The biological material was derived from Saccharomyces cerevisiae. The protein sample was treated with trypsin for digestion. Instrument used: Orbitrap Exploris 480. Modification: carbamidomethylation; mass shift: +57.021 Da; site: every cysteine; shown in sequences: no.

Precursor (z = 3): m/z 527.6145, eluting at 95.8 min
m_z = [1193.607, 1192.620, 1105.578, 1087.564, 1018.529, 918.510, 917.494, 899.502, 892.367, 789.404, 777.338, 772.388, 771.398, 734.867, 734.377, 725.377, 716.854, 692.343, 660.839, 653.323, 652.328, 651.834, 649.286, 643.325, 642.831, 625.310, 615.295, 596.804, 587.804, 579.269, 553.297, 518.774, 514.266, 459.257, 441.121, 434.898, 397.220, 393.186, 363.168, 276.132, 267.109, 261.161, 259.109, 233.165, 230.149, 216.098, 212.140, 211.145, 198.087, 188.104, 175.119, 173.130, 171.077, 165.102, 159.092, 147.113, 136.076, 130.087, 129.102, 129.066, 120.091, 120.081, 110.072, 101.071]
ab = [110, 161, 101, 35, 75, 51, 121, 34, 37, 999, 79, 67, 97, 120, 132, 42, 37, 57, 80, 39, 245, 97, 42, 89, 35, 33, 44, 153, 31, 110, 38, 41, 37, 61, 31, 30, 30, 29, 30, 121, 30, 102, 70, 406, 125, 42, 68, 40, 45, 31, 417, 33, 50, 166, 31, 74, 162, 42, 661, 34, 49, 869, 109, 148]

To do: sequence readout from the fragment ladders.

The precursor at m/z 527.6145, charge 3+, has a neutral mass of 1579.822 Da.

Stepping through the y ions from the C-terminus, beginning from water plus a proton (19.018):
y1 175.119: +156.101 = R
y(n) 393.186: +218.067 = perhaps A + M(+15.99), or M + S (order unknown)
y(n) 579.269: +186.083 = W
y(n) 692.343: +113.074 = L/I
y(n) 789.404: +97.061 = P
y(n) 917.494: +128.090 = K
y(n) 1018.529: +101.035 = T
y(n) 1105.578: +87.049 = S
y(n) 1192.620: +87.042 = S
From: last y ion; to: whole peptide (MH+); difference: 388.21 = a gap, left open

Result: [388.21]SSTKPLW[218.067]R, incomplete where a mass is shown. L stands for leucine or isoleucine, which have the same mass.

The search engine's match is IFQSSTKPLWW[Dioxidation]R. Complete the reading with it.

388.21 Da is IFQ, whose residues add up to 388.211.
218.067 Da is W[Dioxidation], whose residues add up to 218.069.
The peptide's calculated mass is 1579.815 Da.

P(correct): 0.85
Not ruled out: IFQSSTKPLW[Dioxidation]WR (confidence 0.05)
Fragment matches (best match): 175.119: y1 +R, 393.186: y2 +W[Dioxidation], 579.269: y3 +W, 692.343: y4 +L, 789.404: y5 +P, 917.494: y6 +K, 459.257: y6++, 1018.529: y7 +T, 1105.578: y8 +S, 553.297: y8++, 1192.620: y9 +S, 596.804: y9++, 660.839: y10++ +Q, 734.377: y11++ +F, 261.161: b2 +IF, 772.388: y5-NH3, 1087.564: y8-H2O, 587.804: y9-H2O++, 651.834: y10-H2O++, 652.328: y10-NH3++, 725.377: y11-H2O++, 233.165: a2, 188.104: internal-QS-CO, 198.087: internal-QS-H2O, 211.145: internal-PL, 212.140: internal-TK-H2O, 216.098: internal-QS, 230.149: internal-TK, 276.132: internal-FQ, 363.168: internal-FQS, 397.220: internal-PLW, 615.295: internal-PLWW[Dioxidation], 101.071: immonium Q, 120.081: immonium F, 159.092: immonium W